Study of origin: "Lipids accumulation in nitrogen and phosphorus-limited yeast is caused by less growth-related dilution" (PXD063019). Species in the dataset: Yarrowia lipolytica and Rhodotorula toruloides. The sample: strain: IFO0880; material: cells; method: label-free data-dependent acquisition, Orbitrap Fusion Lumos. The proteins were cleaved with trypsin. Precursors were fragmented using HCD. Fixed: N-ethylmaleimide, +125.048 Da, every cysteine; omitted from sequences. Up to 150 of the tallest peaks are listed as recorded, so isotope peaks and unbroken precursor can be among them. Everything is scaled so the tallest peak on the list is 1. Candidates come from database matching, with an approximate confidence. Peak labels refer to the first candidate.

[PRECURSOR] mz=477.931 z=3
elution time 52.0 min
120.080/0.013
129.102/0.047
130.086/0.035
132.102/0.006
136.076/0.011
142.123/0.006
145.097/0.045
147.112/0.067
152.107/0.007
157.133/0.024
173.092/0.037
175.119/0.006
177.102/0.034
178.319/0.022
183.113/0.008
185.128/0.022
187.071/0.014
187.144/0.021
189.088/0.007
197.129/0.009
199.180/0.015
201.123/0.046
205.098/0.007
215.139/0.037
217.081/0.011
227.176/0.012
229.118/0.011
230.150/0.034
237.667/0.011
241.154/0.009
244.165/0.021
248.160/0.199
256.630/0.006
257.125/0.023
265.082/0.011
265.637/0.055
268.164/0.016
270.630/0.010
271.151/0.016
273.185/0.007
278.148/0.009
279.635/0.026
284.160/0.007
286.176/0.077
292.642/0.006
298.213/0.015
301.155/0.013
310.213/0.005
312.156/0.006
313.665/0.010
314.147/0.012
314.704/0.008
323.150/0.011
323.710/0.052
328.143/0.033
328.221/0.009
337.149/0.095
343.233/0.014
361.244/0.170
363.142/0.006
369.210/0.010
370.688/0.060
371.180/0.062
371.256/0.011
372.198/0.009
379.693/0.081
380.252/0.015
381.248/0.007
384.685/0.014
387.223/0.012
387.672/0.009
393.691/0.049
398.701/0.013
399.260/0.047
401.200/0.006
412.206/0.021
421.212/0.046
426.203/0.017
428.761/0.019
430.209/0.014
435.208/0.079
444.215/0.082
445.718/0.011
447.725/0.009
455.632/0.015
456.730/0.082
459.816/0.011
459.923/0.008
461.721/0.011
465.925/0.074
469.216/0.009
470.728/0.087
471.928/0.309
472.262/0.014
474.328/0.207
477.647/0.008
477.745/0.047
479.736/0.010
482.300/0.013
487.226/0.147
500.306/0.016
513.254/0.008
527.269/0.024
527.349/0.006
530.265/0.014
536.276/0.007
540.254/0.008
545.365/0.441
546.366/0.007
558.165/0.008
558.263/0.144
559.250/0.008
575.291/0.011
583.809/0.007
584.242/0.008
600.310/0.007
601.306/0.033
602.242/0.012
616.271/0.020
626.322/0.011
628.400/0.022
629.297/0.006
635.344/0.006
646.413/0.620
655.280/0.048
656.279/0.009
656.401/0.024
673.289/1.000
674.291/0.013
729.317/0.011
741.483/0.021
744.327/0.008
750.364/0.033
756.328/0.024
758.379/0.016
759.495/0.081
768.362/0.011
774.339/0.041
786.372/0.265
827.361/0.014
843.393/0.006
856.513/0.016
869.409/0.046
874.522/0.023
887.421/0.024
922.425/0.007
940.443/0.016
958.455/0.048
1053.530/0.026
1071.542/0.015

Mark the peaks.
| m/z | ion |
|---|---|
| 147.112 | y1 |
| 248.160 | y2 |
| 361.244 | y3 |
| 474.328 | y4 |
| 237.667 | y4(2+) |
| 545.365 | y5 |
| 273.185 | y5(2+) |
| 646.413 | y6 |
| 323.710 | y6(2+) |
| 759.495 | y7 |
| 380.252 | y7(2+) |
| 874.522 | y8 |
| 271.151 | b3 |
| 372.198 | b4 |
| 487.226 | b5 |
| 558.263 | b6 |
| 279.635 | b6(2+) |
| 673.289 | b7 |
| 337.149 | b7(2+) |
| 786.372 | b8 |
| 393.691 | b8(2+) |
| 887.421 | b9 |
| 444.215 | b9(2+) |
| 958.455 | b10 |
| 479.736 | b10(2+) |
| 1071.542 | b11 |
| 536.276 | b11(2+) |
| 129.102 | y1-H2O |
| 130.086 | y1-NH3 |
| 230.150 | y2-H2O |
| 343.233 | y3-H2O |
| 628.400 | y6-H2O |
| 314.704 | y6-H2O(2+) |
| 741.483 | y7-H2O |
| 856.513 | y8-H2O |
| 428.761 | y8-H2O(2+) |
| 469.216 | b5-H2O |
| 540.254 | b6-H2O |
| 270.630 | b6-H2O(2+) |
| 655.280 | b7-H2O |
| 328.143 | b7-H2O(2+) |
| 768.362 | b8-H2O |
| 384.685 | b8-H2O(2+) |
| 869.409 | b9-H2O |
| 435.208 | b9-H2O(2+) |
| 940.443 | b10-H2O |
| 470.728 | b10-H2O(2+) |
| 1053.530 | b11-H2O |
| 527.269 | b11-H2O(2+) |
| 583.809 | b12-H2O(2+) |
| 530.265 | a6 |
| 758.379 | a8 |
| 471.928 | prec-H2O(3+) |
| 145.097 | int(TA-CO) |
| 157.133 | int(AI-CO) |
| 173.092 | int(TA) |
| 185.128 | int(AI) |
| 187.071 | int(DA) |
| 187.144 | int(LT-CO) |
| 189.088 | int(TD-CO) |
| 197.129 | int(LT-H2O) |
| 199.180 | int(II-CO) |
| 201.123 | int(DL-CO) |
| 215.139 | int(LT) |
| 217.081 | int(TD) |
| 227.176 | int(II) |
| 229.118 | int(DL) |
| 268.164 | int(LTA-H2O) |
| 286.176 | int(LTA) |
| 298.213 | int(AII) |
| 310.213 | int(IIT-H2O) |
| 328.221 | int(IIT) |
| 399.260 | int(LTAI) |
| 401.200 | int(ADLT) |
| 472.262 | prec-H2O(3+)+i |
| 546.366 | y5+i |
| 656.279 | b7-H2O+i |
| 674.291 | b7+i |

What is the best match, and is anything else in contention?
GGRTDADLTAIITK
Confidence: 99%

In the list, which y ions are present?
y1, y2, y3, y4, y5, y6, y7 and y8.

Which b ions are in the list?
b3, b4, b5, b6, b7, b8, b9, b10 and b11.

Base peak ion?
It is b7 at m/z 673.289: the first 7 residues (GGRTDAD), charge 1+.

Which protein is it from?
S-adenosylmethionine synthase (AAT19DRAFT_13771, A0A2T0A9U3, Rhodotorula toruloides), residues 368 to 381; number of other genes with the same peptide: 1.